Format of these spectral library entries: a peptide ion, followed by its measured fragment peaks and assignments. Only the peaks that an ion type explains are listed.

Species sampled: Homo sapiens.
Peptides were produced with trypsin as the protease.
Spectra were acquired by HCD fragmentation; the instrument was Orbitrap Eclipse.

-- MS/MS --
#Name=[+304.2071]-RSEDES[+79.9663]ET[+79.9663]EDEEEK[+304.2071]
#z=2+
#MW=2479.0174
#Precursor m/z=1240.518
mz	Height	Annotation
1165.549	8.0	y(7)-H3PO4
1120.523	10.1	b(7)-H3PO4 isotope
1119.520	9.6	b(7)-H3PO4
1082.513	5.2	y(6)
990.478	17.5	b(6)-H3PO4
954.476	7.6	y(5) isotope
953.472	6.7	y(5)
921.457	16.3	b(5)
893.462	5.6	a(5)
838.445	20.4	y(4)
820.434	8.8	y(4)-H2O
792.415	100.0	b(4)
775.393	9.0	b(4)-NH3
774.405	7.2	b(4)-H2O
709.403	9.0	y(3)
677.388	18.8	b(3)
649.393	9.8	a(3)
580.361	15.5	y(2)
548.346	4.5	b(2)
520.352	5.2	a(2)
461.314	22.8	b(1)
451.319	34.6	y(1)
305.213	24.6	intact tag
Estimated confidence: high

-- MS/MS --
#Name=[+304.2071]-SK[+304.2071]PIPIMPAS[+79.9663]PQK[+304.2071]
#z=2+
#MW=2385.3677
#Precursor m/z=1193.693
mz	Height	Annotation
1376.861	41.9	b(7) isotope
1375.857	28.5	b(7)
1347.864	8.1	a(7)
1255.719	49.6	y(9)-H3PO4 isotope
1254.717	32.3	y(9)-H3PO4
1245.821	41.7	b(6) isotope
1244.818	39.8	b(6)
1217.824	19.2	a(6) isotope
1216.816	13.8	a(6)
1045.583	30.6	y(7)-H3PO4 isotope
1044.579	25.1	y(7)-H3PO4
1034.683	86.9	b(4)
1006.688	67.6	a(4)
921.597	11.9	b(3)
913.540	80.7	y(6)-H3PO4
824.547	100.0	b(2)
816.489	9.5	y(5)-H3PO4
806.536	20.4	b(2)-H2O
796.552	32.1	a(2)
745.451	72.4	y(4)-H3PO4
676.429	99.7	y(3)
643.445	9.2	internal K[+304.2071]PI
622.914	12.7	b(6)^2
579.377	12.2	y(2)
451.319	85.8	y(1)
392.245	22.7	b(1)
305.213	62.0	intact tag
226.118	8.1	internal PQ
211.143	10.7	internal PI
Estimated confidence: high

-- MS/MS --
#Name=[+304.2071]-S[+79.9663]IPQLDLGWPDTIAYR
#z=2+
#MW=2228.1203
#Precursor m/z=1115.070
mz	Height	Annotation
1757.914	5.3	y(15)
1644.831	49.1	y(14)
1626.819	5.9	y(14)-H2O
1419.722	10.1	y(12)
1306.637	14.6	y(11)
1289.615	3.8	y(11)-NH3
1191.610	86.0	y(10)
1173.601	4.2	y(10)-H2O
1110.642	8.3	b(8)-H3PO4
1078.527	19.8	y(9)
1066.075	16.2	prec-H3PO4^2
1053.623	3.8	b(7)-H3PO4
1021.506	9.1	y(8)
940.538	13.0	b(6)-H3PO4
835.428	35.4	y(7)
818.402	7.3	y(7)-NH3
810.411	7.5	b(4)
738.376	4.0	y(6)
712.430	8.5	b(4)-H3PO4
623.349	100.0	y(5)
567.312	3.7	internal PQLDL
522.302	8.1	y(4)
498.254	6.1	internal PDTIA
487.319	66.4	b(2)-H3PO4
470.260	3.8	internal QLDL
454.228	24.7	internal PQLD
427.217	4.9	internal PDTI
409.218	7.9	y(3)
399.222	5.7	internal LDLG
392.192	9.5	y(3)-NH3
339.201	8.8	internal IPQ
338.181	4.8	y(2)
321.155	7.8	y(2)-NH3
314.134	17.4	internal PDT
305.213	14.4	intact tag
296.123	10.7	internal PDT-H2O
286.175	3.8	internal TIA
226.118	23.5	internal PQ
213.086	10.1	internal PD
175.118	25.2	y(1)
159.091	10.3	imm. W
158.092	4.9	y(1)-NH3
136.075	5.8	imm. Y
Estimated confidence: high

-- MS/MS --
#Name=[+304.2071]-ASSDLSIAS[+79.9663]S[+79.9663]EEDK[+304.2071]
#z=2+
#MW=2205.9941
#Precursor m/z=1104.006
mz	Height	Annotation
1131.481	9.9	y(7)-H3PO4
1118.598	6.8	b(9)-H3PO4
1049.575	36.2	b(8)
978.539	40.7	b(7)
960.529	33.1	b(7)-H2O
950.545	12.8	a(7)
893.450	13.0	y(5)-H3PO4
865.456	72.3	b(6)
847.445	34.7	b(6)-H2O
837.462	9.1	a(6)
824.430	19.2	y(4)
806.419	6.3	y(4)-H2O
778.424	53.0	b(5)
750.429	6.8	a(5)
695.387	15.8	y(3)
665.341	100.0	b(4)
566.345	19.1	y(2)
550.314	12.5	b(3)
463.282	17.5	b(2)
451.319	85.8	y(1)
376.250	48.1	b(1)
348.255	17.9	a(1)
305.213	53.4	intact tag
Estimated confidence: high